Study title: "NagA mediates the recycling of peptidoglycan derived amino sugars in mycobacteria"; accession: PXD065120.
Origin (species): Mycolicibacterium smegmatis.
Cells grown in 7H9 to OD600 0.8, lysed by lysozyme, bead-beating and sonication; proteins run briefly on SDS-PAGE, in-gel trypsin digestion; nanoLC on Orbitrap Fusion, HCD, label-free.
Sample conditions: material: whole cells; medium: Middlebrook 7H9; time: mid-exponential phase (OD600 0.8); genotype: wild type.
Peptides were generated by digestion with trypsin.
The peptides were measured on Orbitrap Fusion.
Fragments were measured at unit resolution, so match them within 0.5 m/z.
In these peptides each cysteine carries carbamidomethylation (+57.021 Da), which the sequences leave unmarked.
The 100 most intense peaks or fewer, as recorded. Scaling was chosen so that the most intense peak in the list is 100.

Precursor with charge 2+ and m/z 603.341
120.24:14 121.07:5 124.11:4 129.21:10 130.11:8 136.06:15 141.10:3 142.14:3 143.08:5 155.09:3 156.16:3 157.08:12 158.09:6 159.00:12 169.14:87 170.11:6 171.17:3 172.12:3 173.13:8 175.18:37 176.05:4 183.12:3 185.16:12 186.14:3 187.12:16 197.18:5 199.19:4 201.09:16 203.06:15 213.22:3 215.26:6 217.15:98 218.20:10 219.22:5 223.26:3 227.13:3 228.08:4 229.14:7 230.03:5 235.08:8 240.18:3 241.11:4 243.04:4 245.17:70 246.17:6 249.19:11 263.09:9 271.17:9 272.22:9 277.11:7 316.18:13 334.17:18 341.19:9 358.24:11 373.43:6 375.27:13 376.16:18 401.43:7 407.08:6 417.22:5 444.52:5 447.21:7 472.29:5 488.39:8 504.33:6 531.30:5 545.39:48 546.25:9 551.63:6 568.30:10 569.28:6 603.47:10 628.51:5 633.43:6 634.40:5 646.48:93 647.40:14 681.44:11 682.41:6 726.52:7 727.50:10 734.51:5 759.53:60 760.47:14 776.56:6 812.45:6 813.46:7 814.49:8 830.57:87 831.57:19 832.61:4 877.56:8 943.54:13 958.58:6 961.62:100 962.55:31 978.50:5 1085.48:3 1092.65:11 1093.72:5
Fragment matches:
- y1 +R, 175.18
- y3 +SI, 375.27
- y4 +L, 488.39
- y5 +G, 545.39
- y6 +T, 646.48
- y7 +L, 759.53
- y8 +A, 830.57
- y9 +M, 961.62
- y10 +M, 1092.65
- b2 +LM, 245.17
- b3 +M, 376.16
- b4 +A, 447.21
- y1-H2O, 157.08
- y2-NH3, 271.17
- y6-H2O, 628.51
- b2-H2O, 227.13
- a2, 217.15
- a6, 633.43
- b3-H2O or y3-NH3, 358.24
- y5 13C, 546.25
- y6 13C, 647.40
- y7 13C, 760.47
- y9 13C, 962.55
- y10 13C, 1093.72
Peptide: LMMALTGLSIR
P(correct): 99%
Modifications: none | Formula: C52H96N14O14S2 | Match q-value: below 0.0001 | Order taken from the database: S9-I10